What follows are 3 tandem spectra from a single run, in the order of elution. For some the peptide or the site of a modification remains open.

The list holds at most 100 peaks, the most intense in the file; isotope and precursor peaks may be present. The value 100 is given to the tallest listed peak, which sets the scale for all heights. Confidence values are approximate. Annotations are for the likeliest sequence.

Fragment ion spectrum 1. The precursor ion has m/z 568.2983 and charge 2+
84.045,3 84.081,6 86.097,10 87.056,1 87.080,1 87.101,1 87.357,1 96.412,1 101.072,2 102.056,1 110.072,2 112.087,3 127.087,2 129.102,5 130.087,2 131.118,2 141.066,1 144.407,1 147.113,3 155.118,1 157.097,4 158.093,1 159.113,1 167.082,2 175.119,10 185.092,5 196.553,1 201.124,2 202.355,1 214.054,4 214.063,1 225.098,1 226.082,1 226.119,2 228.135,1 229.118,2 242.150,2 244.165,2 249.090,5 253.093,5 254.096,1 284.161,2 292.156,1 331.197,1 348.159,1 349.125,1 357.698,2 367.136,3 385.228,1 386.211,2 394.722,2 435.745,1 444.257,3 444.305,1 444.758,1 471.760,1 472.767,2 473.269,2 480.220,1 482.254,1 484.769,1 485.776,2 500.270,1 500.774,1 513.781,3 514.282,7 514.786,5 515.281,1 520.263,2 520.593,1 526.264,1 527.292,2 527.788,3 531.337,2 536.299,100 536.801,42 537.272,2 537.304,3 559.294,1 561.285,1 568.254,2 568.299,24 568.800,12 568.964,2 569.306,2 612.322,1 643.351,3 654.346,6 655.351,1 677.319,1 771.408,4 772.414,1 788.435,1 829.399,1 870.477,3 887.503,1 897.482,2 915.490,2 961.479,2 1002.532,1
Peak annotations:
| m/z | ion |
|---|---|
| 175.119 | y(1) +R |
| 444.305 | y(3) +LR |
| 531.337 | y(4) +S |
| 788.435 | y(6) +QE |
| 394.722 | y(6)^2 |
| 887.503 | y(7) +V |
| 444.257 | y(7)^2 |
| 249.090 | b(2) +TM[Oxidation] |
| 348.159 | b(3) +V |
| 961.479 | b(8) |
| 158.093 | y(1)-17 |
| 643.351 | y(5)-17 |
| 771.408 | y(6)-17 |
| 386.211 | y(6)-17^2 |
| 870.477 | y(7)-17 |
| 435.745 | y(7)-17^2 |
| 185.092 | b(2)-64 |
| 284.161 | b(3)-64 |
| 897.482 | b(8)-64 |
| 536.299 | precursor-64^2 |
| 559.294 | precursor-18^2 |
| 568.299 | precursor^2 |
| 84.045 | imm(E-18) |
| 86.097 | imm(L/I) |
| 101.072 | imm(Q) |
| 102.056 | imm(E) |
| 112.087 | imm(R-17) |
| 87.101 | imm(L/I)+i |
| 444.758 | y(7)^2+i |
| 536.801 | precursor-64^2+i |
| 537.304 | precursor-64^2+2i |
| 568.800 | precursor^2+i |
| 569.306 | precursor^2+2i |
| 772.414 | y(6)-17+i |
Suggested sequence: TM[Oxidation]VQESLRR (0.99)
Calculated monoisotopic mass: 1134.5815 Da | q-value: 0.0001 | Protein match: Urocanate hydratase (UROC1, A0A671W113)

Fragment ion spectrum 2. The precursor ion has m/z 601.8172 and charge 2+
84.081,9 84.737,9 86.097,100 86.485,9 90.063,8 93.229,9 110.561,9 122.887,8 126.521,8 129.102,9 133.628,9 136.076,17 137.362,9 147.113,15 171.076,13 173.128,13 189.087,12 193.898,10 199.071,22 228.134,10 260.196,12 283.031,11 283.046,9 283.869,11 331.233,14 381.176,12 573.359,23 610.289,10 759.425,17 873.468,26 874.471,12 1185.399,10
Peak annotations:
| m/z | ion |
|---|---|
| 147.113 | y(1) +K |
| 260.196 | y(2) +L |
| 331.233 | y(3) +A |
| 573.359 | y(5) +LE |
| 759.425 | y(7) +AD |
| 873.468 | y(8) +N |
| 129.102 | y(1)-18 |
| 199.071 | b(2)-18 |
| 189.087 | a(2) |
| 228.134 | internal-LN |
| 84.081 | imm(K-17) |
| 86.097 | imm(L/I) |
| 874.471 | y(8)+i |
Suggested sequence: ESLNADLEALK (0.99)
Calculated monoisotopic mass: 1201.6190 Da | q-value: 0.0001 | Protein match: Apolipoprotein A-Ib (apoa1b, A0A671TGB2)

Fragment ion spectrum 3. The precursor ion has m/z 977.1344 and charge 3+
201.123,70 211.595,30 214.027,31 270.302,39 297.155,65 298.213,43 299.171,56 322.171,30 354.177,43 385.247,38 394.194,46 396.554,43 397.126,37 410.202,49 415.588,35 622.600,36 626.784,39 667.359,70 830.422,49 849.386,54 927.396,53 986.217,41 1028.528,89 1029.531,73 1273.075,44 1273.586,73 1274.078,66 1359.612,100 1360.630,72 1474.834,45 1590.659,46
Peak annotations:
| m/z | ion |
|---|---|
| 667.359 | y(5) |
| 830.422 | y(6) +Y |
| 1028.528 | y(8) +PT |
| 1359.612 | y(11) +GNC[Carbamidomethyl] |
| 1273.075 | y(22)^2 |
| 298.213 | b(3) +ALL |
| 385.247 | b(4) +S |
| 297.155 | internal-PAQ |
| 299.171 | internal-QGI |
| 354.177 | internal-PAQG |
| 1029.531 | y(8)+i |
| 1273.586 | y(22)^2+i |
| 1274.078 | y(22)^2+2i |
Suggested sequence: ALLSPAQGIQVDFDDGNC[Carbamidomethyl]PTYHNQIR (0.60)

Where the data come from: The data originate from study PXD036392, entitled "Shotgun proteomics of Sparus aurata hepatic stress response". This one is from Sparus aurata. The sample: material: liver; trial: net handling; time: 45 days. Digestion was done with trypsin. Measurements were performed with Q Exactive as the instrument.